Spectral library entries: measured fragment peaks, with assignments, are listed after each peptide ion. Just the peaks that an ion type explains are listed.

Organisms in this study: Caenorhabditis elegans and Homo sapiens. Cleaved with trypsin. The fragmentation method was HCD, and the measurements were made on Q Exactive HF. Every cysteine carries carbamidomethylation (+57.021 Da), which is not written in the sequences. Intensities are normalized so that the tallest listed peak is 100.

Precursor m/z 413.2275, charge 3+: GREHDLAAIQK
86.097	100	immonium L/I
88.040	9	immonium D
101.072	30	immonium Q
102.055	16	immonium E
110.072	41	immonium H
129.102	77	y_1-H2O
130.087	38	y_1-NH3
147.113	48	y_1
157.134	11	internal LA-CO
185.128	11	internal LA
240.620	27	b_4++
242.150	9	internal IQ
256.166	9	internal LAA
257.161	15	y_2-H2O
258.145	27	y_2-NH3
275.171	11	y_2
298.133	90	b_5++
300.156	6	internal DLA
354.675	37	b_6++
388.255	6	y_3
390.194	54	b_7++
425.712	21	b_8++
452.234	6	a_4
459.294	7	y_4
480.230	12	b_4
530.331	10	y_5
595.259	32	b_5
822.417	6	a_8
850.418	17	b_8
How sure: 99%